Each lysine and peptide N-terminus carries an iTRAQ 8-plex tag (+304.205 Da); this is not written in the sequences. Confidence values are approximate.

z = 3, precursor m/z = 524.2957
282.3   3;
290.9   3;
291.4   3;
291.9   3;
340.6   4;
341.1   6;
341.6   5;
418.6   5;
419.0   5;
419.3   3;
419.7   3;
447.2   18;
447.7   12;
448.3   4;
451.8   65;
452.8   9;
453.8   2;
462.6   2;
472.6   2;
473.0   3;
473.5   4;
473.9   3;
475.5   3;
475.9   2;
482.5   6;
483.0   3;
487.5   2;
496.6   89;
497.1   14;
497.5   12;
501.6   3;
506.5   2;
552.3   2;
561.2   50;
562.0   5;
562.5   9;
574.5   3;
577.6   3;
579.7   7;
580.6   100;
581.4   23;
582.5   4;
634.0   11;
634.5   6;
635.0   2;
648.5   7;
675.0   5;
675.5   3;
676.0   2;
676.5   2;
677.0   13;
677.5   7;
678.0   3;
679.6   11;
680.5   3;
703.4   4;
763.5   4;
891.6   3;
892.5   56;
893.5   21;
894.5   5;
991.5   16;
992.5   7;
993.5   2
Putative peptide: LTEDEVEK (98%)
Mods: only the fixed ones; Molecular formula: C54[13C]14H115N15[15N]2O24; Matched intensity: 71%; Bond coverage: 6 of 7; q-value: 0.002; Neutral mass: 1569.865 Da
Fragment matches: {"y2": 580.6, "b6++": 496.6, "y1": 451.8, "b5": 892.5, "b7++": 561.2, "y2 M+1": 581.4, "b5 M+1": 893.5, "b5++": 447.2, "b6": 991.5, "y3": 679.6, "y2-H2O": 562.5, "y1 M+1": 452.8, "b6 M+1": 992.5, "b3": 648.5, "b1": 418.6, "b4": 763.5, "y3 M+1": 680.5, "y7++": 577.6, "y5++": 462.6}

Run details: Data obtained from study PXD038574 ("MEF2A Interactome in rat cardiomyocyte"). Sampled organism(s): Rattus norvegicus. The protease here was trypsin. Which instrument and fragmentation? Orbitrap Fusion and CID. Fragments were measured at unit resolution, so match them within 0.5 m/z.